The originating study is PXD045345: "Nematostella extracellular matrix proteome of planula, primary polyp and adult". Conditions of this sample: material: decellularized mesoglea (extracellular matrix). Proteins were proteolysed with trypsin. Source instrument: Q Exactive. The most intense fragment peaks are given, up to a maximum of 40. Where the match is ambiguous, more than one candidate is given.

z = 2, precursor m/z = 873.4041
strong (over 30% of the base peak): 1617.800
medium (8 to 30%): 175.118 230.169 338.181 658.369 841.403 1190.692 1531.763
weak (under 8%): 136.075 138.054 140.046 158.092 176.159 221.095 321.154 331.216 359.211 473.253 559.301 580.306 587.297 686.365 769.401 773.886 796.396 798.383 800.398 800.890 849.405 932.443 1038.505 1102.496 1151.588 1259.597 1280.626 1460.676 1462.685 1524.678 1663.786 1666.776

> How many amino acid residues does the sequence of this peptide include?
12 residues long.

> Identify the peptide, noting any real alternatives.
[TMT6plex]-ENNVM[Oxidation]GM[Oxidation]ELEYR (confident)

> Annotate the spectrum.
136.075 imm. Y, 158.092 y1-NH3, 175.118 y1, 230.169 cleaved tag, 321.154 y2-NH3, 331.216 a1, 338.181 y2, 359.211 b1, 473.253 b2, 559.301 a3, 580.306 y4, 587.297 b3, 658.369 a4, 686.365 b4, 769.401 b5-CH4SO, 841.403 precursor-CH4SO++, 849.405 y7-CH4SO, 1102.496 b8-CH4SO

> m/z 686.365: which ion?
Peak m/z 686.365 -> b4: the first 4 residues (ENNV), charge 1+.

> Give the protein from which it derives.
ATP synthase subunit b (NEMVEDRAFT_v1g203782, A7RXX3), residues 164 to 175.

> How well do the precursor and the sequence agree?
-1.5 ppm, based on a calculated m/z of 873.4054.